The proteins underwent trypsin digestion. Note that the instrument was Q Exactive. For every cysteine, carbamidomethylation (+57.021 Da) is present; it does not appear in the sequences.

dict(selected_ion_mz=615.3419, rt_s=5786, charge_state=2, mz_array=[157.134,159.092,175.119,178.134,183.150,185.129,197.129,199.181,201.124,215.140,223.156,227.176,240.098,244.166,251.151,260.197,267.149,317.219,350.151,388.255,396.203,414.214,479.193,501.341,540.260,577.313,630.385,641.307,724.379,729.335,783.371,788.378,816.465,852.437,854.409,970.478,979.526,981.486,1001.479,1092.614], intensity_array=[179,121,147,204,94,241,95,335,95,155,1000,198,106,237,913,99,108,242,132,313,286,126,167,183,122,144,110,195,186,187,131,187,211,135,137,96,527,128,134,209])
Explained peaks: y(2) +LK 260.197; y(3) +G 317.219; y(4) +A 388.255; y(5) +I 501.341; y(6) +E 630.385; y(7) +W 816.465; y(8) +Y 979.526; y(9) +L 1092.614; b(2) +HL 251.151; b(3) +Y 414.214; b(5) +WE 729.335; b(8) +IAG 970.478; b(3)-H2O 396.203; a(2) 223.156; internal IA-CO 157.134; internal IA 185.129; internal YW 350.151; internal YWE 479.193; imm(W) 159.092
Likeliest peptide: HLYWEIAGLK
Certainty: 99%
Also possible: none in contention
Modified residues: none
Elemental formula: C60H88N14O14
Explained intensity: 62%
Residues whose order the peaks leave open: L9-K10